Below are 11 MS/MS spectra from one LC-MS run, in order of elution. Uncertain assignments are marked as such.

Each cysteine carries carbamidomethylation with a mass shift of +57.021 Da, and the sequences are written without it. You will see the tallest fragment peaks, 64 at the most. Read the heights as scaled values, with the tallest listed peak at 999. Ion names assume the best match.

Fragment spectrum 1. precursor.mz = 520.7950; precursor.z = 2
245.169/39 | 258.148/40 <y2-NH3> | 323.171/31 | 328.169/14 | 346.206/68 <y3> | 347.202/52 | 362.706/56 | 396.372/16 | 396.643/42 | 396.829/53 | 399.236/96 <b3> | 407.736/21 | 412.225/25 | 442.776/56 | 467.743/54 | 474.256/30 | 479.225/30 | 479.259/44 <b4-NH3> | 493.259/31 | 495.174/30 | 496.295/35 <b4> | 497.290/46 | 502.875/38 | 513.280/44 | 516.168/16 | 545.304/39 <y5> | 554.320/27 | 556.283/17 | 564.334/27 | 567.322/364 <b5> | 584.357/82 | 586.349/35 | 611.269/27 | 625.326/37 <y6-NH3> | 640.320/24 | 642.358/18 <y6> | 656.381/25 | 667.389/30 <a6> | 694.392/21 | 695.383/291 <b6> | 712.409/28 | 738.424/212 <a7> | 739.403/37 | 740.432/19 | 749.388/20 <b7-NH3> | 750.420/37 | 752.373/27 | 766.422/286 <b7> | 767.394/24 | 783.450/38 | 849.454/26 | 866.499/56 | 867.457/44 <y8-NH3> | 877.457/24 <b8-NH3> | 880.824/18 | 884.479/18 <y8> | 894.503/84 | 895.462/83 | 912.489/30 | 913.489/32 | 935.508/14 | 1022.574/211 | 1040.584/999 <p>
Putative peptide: RLEPAQAQK, probability 0.99
Calculated monoisotopic mass: 1039.5774 Da | Precursor error: -1.9 ppm | Organism: Caulobacter vibrioides | Order taken from the database: L2-E3, Q8-K9

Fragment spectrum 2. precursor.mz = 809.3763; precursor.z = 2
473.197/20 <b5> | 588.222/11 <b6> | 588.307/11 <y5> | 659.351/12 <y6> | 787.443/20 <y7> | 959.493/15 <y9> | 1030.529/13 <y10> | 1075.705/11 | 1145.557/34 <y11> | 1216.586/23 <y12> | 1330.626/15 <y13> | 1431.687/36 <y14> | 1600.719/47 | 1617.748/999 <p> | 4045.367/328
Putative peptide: GETNADAGDKANDAIR, probability 0.90
Calculated monoisotopic mass: 1616.7390 Da | Precursor error: -0.6 ppm | Organism: Caulobacter vibrioides | Order taken from the database: G1-E2, G8-D9, N12-R16

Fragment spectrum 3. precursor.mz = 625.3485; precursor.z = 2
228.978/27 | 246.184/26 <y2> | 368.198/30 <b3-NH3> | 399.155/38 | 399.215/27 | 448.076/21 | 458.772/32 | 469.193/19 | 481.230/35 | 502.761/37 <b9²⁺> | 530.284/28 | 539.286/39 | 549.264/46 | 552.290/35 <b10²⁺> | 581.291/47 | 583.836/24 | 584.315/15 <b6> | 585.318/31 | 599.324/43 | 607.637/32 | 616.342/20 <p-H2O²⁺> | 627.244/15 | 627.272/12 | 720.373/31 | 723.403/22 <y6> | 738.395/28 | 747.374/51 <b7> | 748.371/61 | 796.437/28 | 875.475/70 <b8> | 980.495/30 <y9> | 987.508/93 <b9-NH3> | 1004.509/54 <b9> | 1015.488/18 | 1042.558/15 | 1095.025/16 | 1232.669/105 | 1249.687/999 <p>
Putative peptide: RLDAAGYKEVK, probability 0.99
Calculated monoisotopic mass: 1248.6826 Da | Precursor error: -0.2 ppm | Organism: Caulobacter vibrioides | Order taken from the database: R1-L2, D3-A5

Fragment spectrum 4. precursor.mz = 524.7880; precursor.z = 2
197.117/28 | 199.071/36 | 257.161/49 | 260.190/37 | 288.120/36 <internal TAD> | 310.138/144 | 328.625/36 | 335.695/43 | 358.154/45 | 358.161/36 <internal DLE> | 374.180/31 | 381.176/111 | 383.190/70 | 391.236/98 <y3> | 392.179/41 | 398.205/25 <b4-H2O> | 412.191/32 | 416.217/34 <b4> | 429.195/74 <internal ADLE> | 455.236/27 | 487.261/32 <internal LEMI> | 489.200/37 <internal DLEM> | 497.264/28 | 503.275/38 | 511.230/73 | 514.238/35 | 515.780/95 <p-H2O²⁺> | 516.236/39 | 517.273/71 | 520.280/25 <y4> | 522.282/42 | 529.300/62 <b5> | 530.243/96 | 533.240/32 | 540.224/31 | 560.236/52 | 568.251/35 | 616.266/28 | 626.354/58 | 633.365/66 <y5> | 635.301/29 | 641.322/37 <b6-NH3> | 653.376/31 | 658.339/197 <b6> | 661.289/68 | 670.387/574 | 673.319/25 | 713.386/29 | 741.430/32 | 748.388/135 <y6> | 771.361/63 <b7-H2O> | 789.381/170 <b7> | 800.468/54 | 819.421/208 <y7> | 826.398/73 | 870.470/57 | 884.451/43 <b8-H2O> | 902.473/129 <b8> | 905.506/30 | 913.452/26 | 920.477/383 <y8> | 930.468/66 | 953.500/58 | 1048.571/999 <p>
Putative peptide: KTADLEMIK, probability 0.99
Calculated monoisotopic mass: 1047.5634 Da | Precursor error: -1.9 ppm | Organism: Caulobacter vibrioides | Order taken from the database: none

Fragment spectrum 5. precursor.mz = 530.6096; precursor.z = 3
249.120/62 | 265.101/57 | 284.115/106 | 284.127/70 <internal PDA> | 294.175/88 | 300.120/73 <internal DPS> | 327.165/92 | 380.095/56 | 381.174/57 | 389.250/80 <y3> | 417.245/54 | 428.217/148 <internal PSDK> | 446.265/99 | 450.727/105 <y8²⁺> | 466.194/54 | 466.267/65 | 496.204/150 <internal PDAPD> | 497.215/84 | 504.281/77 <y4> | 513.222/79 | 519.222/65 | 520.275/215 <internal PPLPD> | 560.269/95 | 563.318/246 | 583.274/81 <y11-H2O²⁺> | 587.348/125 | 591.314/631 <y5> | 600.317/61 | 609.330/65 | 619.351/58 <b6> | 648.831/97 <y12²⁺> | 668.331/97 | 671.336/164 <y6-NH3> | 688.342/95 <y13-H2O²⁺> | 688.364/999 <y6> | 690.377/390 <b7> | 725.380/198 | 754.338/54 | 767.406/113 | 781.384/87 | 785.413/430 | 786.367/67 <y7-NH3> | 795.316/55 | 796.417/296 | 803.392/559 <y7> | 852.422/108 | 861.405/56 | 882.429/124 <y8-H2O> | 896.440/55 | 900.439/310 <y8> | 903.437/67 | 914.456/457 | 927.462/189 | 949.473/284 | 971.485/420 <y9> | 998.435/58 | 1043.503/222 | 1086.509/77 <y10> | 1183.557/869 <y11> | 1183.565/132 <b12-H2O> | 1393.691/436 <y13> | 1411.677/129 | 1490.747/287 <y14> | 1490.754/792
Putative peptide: VPPLPDAPDPSDKNK, probability 0.99
Calculated monoisotopic mass: 1588.8097 Da | Precursor error: -1.7 ppm | Organism: Caulobacter vibrioides | Order taken from the database: K13-K15

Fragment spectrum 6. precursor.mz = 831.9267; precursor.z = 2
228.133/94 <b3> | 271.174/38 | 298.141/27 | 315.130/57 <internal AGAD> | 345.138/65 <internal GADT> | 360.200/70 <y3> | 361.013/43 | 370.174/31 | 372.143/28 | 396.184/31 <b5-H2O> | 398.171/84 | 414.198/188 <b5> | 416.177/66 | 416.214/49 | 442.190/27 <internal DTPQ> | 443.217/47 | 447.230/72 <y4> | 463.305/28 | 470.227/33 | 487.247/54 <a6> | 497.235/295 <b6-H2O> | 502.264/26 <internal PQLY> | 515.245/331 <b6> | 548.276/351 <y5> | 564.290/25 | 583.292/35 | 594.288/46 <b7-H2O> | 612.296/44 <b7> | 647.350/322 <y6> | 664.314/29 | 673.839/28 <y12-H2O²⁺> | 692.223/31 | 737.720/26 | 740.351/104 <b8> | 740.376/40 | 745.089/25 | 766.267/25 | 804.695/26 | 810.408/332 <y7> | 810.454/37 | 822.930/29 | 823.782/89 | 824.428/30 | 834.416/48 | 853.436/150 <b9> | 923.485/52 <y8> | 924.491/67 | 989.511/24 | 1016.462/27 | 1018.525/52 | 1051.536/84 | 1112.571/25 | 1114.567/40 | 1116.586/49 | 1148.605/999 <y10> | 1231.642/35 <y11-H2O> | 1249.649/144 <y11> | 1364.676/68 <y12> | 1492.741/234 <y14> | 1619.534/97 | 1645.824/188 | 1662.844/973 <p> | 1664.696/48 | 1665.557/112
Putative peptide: VAGADTPQLYVTSGQR, probability 0.99
Calculated monoisotopic mass: 1661.8373 Da | Precursor error: +0.9 ppm | Organism: Caulobacter vibrioides | Order taken from the database: V1-A2, G14-R16

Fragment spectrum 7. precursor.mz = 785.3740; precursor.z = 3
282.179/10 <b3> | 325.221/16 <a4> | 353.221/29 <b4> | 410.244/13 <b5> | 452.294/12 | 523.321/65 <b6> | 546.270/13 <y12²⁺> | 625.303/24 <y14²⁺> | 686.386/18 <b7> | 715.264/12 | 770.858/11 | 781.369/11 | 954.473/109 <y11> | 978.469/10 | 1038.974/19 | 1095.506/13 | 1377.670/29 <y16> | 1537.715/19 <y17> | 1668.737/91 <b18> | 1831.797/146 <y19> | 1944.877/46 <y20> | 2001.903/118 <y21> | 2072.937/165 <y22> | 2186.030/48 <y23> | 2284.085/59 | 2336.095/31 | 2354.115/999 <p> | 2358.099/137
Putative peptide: APIAGLYMCGAGTHPGGGVSGNPGR, probability 0.99
Calculated monoisotopic mass: 2353.1056 Da | Precursor error: -2.3 ppm | Organism: Caulobacter vibrioides | Order taken from the database: A1-P2, G10-A11, G12-T13, P15-G18, V19-R25

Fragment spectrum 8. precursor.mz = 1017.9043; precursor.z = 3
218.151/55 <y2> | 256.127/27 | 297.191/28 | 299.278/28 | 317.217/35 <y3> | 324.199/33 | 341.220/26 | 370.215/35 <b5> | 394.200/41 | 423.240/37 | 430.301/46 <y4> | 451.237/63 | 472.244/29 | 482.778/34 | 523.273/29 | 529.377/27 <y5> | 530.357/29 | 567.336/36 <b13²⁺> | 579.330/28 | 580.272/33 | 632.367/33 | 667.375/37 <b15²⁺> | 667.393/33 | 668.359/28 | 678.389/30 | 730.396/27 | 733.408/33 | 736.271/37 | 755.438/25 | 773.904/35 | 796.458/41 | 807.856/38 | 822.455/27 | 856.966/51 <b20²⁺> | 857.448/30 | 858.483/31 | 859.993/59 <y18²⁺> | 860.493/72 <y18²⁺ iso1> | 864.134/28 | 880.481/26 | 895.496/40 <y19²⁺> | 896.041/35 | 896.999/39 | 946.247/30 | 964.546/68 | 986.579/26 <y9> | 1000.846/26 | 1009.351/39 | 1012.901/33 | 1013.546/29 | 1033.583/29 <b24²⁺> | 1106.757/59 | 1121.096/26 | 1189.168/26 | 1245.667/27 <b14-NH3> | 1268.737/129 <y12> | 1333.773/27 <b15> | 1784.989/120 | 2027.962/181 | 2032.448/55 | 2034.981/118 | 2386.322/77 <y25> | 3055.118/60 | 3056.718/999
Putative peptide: ALGGAPAKPTGLVEAPGGPAAPGKPMTQVLVAK, probability 0.90
Calculated monoisotopic mass: 3050.6951 Da | Precursor error: -1.3 ppm | Organism: Caulobacter vibrioides | Order taken from the database: A1-A5, P6-K8, P9-V13, P16-A20, P22-K24, P25-Q28, A32-K33

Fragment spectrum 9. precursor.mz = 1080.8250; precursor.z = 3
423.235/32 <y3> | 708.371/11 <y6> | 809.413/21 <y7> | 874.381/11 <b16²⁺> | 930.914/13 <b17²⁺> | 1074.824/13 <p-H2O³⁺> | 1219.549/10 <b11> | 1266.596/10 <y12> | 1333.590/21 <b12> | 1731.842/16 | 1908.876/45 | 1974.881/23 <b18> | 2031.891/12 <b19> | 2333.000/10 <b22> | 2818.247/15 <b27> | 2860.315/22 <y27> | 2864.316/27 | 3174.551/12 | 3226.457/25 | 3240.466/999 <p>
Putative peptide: GYCVRPASQEANPGMELNGGDEVTDAVFTR, probability 0.90
Calculated monoisotopic mass: 3239.4612 Da | Precursor error: -2.5 ppm | Organism: Caulobacter vibrioides | Order taken from the database: G1-C3, V4-A11, P13-E16, G20-E22, D25-V27, F28-R30

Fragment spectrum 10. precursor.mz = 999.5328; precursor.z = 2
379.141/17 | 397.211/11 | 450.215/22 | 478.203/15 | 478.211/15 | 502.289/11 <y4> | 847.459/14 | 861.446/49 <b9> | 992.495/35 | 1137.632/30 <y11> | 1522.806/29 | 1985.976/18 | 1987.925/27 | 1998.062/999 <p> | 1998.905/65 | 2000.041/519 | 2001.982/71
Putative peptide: KGFAEAGSLPPVGVADVVER, probability 0.60

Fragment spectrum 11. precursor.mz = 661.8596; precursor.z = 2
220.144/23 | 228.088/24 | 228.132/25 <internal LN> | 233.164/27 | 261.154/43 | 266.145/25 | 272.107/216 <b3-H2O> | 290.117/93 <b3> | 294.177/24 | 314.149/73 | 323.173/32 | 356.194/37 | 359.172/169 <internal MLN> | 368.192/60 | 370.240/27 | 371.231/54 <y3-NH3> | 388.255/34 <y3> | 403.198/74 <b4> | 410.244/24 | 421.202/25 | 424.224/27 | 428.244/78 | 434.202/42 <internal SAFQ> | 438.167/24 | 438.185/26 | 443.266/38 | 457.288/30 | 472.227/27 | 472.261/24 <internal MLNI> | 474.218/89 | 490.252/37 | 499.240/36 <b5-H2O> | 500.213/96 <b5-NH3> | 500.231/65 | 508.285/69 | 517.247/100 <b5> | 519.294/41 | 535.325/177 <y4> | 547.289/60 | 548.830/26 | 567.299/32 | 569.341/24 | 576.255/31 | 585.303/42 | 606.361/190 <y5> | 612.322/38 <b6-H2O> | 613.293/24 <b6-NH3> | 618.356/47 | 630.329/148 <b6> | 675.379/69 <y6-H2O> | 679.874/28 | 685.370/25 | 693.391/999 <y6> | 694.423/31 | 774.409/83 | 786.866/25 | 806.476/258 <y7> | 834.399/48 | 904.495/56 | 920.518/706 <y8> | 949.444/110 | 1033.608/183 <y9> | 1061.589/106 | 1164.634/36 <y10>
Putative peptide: ASMLNISAFQLK, probability 0.99
Calculated monoisotopic mass: 1321.7064 Da | Precursor error: -1.3 ppm | Organism: Caulobacter vibrioides | Order taken from the database: A1-S2, Q10-K12

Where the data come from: The sample analysed here came from Caulobacter vibrioides NA1000. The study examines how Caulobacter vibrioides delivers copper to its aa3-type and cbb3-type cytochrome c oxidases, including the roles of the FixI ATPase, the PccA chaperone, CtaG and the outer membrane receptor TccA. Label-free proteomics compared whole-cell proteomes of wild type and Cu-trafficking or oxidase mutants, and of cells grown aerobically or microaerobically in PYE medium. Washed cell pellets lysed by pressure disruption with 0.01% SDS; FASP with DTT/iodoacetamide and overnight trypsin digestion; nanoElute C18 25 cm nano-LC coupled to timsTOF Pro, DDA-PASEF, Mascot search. The sample: strain: NA1000; material: whole cells. Digestion enzyme: trypsin. Spectra from timsTOF Pro.